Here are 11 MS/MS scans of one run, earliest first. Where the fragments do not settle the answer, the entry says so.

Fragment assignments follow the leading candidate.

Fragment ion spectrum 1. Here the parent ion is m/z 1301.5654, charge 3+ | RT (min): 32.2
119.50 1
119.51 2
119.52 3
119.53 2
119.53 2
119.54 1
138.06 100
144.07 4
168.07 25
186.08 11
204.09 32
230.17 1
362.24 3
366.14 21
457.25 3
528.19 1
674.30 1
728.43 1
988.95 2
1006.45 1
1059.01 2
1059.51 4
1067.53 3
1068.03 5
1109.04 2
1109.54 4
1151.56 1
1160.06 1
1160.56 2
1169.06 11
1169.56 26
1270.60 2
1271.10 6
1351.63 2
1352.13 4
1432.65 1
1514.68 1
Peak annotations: none
Ranked matches: no reliable match

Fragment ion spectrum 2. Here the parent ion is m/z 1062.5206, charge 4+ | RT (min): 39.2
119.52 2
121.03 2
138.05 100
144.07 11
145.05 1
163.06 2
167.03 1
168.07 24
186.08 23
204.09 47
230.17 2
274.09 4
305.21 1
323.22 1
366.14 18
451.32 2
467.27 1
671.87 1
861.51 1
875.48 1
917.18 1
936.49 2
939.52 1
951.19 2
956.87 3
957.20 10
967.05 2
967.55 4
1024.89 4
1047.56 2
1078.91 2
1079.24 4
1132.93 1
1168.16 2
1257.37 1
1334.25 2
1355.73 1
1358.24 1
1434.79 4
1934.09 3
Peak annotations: none
Ranked matches: unknown

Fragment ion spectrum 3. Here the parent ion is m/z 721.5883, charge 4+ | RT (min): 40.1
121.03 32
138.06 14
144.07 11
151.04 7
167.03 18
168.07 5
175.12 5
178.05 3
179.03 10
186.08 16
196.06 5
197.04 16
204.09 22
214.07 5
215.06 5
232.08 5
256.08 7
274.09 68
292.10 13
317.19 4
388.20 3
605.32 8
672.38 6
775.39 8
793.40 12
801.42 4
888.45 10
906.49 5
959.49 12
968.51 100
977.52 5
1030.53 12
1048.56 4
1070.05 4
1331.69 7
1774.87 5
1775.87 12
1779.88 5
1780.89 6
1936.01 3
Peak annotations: y1 (175.12); y3 (317.19); y6 (672.38); y7 (801.42); y8 (888.45); y9 (959.49); y10 (1030.53); y13 (1331.69); b3 (605.32); b5 (793.40); b6 (906.49); b7 (977.52); b8 (1048.56); b5-18 (775.39); HexNAc fragment (138.06); HexNAc fragment (144.07); HexNAc-2H2O (168.07); HexNAc-H2O (186.08); HexNAc (204.09); NeuAc-H2O (274.09); NeuAc (292.10); Y0^2 (968.51); Y1^2 (1070.05); Y0 (1936.01)
Ranked matches: {"(+304.21)-GQDSTIAASEQQVAAR and O-linked sugar of composition HexNAc1Hex1NeuAc2 (+947.323 Da), position not fixed by the fragments": "90%"}

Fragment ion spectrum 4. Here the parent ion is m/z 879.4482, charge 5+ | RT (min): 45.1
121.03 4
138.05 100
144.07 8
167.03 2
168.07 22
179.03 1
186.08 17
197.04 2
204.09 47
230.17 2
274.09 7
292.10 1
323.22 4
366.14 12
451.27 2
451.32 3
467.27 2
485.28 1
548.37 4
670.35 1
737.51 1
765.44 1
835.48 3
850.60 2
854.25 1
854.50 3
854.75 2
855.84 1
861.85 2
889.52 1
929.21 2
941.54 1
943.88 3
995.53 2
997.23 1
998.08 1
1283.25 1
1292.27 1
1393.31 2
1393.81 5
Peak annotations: none
Ranked matches: unknown

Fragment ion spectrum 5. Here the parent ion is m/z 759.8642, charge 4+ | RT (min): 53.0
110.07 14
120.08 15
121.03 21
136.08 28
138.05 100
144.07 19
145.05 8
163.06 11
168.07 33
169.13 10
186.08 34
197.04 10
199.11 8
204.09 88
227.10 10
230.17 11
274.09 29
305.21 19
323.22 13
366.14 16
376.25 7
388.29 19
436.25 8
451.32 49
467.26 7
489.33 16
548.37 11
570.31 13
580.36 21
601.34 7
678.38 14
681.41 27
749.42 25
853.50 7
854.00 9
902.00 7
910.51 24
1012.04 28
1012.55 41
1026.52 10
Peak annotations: y1 (451.32); y2 (580.36); y3 (681.41); b1 (436.25); b3 (678.38); b4 (749.42); b6 (1026.52); HexNAc fragment (138.05); HexNAc fragment (144.07); HexNAc-2H2O (168.07); HexNAc-H2O (186.08); HexNAc (204.09); HexHexNAc (366.14); Y0^2 (910.51); Y1^2 (1012.04); imm. Y (136.08); tag ion (305.21); Y1^2+i (1012.55)
Ranked matches: {"(+304.21)-MLEAYNLTEK(+304.21) plus an N-glycan near 1216 Da; its composition is open": "90%"}

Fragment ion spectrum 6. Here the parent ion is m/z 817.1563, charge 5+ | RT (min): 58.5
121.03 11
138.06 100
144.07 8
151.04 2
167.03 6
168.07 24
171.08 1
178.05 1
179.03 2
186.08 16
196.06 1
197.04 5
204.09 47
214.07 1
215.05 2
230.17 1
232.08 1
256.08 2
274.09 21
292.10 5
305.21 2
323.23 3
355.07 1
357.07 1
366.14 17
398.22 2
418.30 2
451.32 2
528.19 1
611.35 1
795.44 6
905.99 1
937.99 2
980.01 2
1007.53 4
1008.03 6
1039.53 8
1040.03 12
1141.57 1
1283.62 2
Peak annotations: y1 (451.32); y2 (611.35); y4 (795.44); y4^2 (398.22); b1 (418.30); HexNAc fragment (138.06); HexNAc fragment (144.07); HexNAc-2H2O (168.07); HexNAc-H2O (186.08); HexNAc (204.09); NeuAc-H2O (274.09); NeuAc (292.10); HexHexNAc (366.14); Hex2HexNAc (528.19); Y0^2 (937.99); Y1^2 (1039.53); tag ion (305.21); Y1^2+i (1040.03)
Ranked matches: {"(+304.21)-LGN(+2204.77)WSAM(+15.99)PSC(+57.02)K(+304.21) with an M+2 precursor": "90%"}
Share of listed intensity explained: 82% | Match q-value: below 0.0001

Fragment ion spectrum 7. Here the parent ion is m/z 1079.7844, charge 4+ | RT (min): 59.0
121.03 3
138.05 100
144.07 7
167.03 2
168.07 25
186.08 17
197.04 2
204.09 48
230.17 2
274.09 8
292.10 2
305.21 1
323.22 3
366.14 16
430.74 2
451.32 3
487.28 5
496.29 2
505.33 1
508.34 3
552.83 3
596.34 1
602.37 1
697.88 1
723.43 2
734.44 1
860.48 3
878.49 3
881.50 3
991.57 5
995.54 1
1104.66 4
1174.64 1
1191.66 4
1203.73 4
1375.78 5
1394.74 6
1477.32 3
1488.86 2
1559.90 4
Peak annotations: none
Ranked matches: none found

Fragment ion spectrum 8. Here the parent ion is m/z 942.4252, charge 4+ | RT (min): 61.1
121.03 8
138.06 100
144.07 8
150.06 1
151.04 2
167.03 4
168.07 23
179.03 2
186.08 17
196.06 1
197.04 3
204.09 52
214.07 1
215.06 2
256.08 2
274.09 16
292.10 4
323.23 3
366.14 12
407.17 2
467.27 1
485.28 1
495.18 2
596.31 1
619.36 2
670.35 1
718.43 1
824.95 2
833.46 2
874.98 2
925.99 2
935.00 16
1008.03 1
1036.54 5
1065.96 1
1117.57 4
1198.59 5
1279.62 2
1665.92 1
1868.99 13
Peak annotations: none
Ranked matches: unknown

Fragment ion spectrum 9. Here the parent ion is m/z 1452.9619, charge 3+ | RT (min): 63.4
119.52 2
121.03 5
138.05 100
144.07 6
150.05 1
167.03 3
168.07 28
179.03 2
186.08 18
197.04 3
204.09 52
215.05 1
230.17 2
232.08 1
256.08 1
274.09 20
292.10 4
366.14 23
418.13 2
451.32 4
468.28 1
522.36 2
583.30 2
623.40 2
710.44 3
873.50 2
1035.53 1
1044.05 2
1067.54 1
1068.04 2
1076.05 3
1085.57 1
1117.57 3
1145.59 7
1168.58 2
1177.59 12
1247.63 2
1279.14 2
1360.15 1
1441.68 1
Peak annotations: y1 (451.32); y2 (522.36); y3 (623.40); y4 (710.44); y5 (873.50); b1 (468.28); b2 (583.30); HexNAc fragment (138.05); HexNAc fragment (144.07); HexNAc-2H2O (168.07); HexNAc-H2O (186.08); HexNAc (204.09); NeuAc-H2O (274.09); NeuAc (292.10); HexHexNAc (366.14); Y0^2 (1076.05); Y1^2 (1177.59); Y2^2 (1279.14); Y3^2 (1360.15)
Ranked matches: {"(+304.21)-YDFN(+2204.77)SSM(+15.99)LYSTAK(+304.21) with an M+1 precursor": "90%"}
Share of listed intensity explained: 87% | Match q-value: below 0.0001

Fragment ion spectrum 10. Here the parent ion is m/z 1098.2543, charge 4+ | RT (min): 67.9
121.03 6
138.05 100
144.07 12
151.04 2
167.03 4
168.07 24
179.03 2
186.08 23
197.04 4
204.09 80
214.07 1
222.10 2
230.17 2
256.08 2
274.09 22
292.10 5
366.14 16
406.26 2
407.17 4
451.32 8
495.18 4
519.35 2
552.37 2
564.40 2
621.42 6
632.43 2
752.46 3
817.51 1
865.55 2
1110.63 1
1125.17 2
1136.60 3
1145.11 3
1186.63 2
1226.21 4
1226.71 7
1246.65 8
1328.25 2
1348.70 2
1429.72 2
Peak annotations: y1 (451.32); y2 (564.40); y3 (621.42); y4 (752.46); y5 (865.55); y7 (1110.63); b1 (406.26); b2 (519.35); b3 (632.43); b5 (817.51); HexNAc fragment (138.05); HexNAc fragment (144.07); HexNAc-2H2O (168.07); HexNAc-H2O (186.08); HexNAc (204.09); NeuAc-H2O (274.09); NeuAc (292.10); HexHexNAc (366.14); Y0^2 (1145.11); Y1^2 (1246.65)
Ranked matches: {"(+304.21)-TLLNASC(+57.02)DNMLMGIK(+304.21), glycosylated (about 2101 Da of glycan, composition uncertain)": "90%"}

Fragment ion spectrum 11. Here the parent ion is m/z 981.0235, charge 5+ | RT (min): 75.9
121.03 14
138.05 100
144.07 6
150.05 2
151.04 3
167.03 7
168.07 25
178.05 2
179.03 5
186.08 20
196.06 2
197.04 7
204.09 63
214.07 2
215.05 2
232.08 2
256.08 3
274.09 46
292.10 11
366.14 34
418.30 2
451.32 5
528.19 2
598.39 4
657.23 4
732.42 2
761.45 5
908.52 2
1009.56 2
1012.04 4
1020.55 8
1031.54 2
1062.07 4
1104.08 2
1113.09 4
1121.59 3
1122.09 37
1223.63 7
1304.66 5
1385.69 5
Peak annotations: y1 (451.32); y2 (598.39); y3 (761.45); y4 (908.52); y5 (1009.56); b1 (418.30); b4 (732.42); b7 (1031.54); HexNAc fragment (138.05); HexNAc fragment (144.07); HexNAc-2H2O (168.07); HexNAc-H2O (186.08); HexNAc (204.09); NeuAc-H2O (274.09); NeuAc (292.10); HexHexNAc (366.14); Hex2HexNAc (528.19); HexHexNAcNeuAc (657.23); Y0^2 (1020.55); Y1^2 (1122.09); Y2^2 (1223.63); Y3^2 (1304.66); Y4^2 (1385.69)
Ranked matches: {"(+304.21)-LNAENN(+2861.00)ATFYFK(+304.21)": "90%"}
Share of listed intensity explained: 85% | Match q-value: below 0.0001

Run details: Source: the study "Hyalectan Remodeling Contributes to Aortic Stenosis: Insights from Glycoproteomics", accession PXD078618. Organism(s): Homo sapiens. Guanidine HCl extracts of valve leaflets; reduction, alkylation, trypsin/LysC digestion, C18 cleanup, TMTpro 16plex labelling, HILIC-Z glycopeptide enrichment into 16 fractions; nanoLC C18 on Orbitrap Ascend with HCD-alt-EThcD. The protease used was trypsin. Setup: Orbitrap Ascend, HCD.